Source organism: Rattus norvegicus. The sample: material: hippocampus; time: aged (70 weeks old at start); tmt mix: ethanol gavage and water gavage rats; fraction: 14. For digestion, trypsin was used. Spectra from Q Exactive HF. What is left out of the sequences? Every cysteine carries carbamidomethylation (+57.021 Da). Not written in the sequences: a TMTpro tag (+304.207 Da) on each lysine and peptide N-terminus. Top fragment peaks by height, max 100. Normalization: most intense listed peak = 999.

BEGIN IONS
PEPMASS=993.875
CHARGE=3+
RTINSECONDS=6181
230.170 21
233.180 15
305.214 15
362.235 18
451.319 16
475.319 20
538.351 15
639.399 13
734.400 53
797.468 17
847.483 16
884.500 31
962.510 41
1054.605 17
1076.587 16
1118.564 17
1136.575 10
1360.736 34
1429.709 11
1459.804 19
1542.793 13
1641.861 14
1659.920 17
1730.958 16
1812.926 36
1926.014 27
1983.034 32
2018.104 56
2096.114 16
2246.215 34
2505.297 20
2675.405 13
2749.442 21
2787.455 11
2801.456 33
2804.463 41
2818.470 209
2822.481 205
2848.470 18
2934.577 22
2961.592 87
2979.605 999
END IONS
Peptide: unknown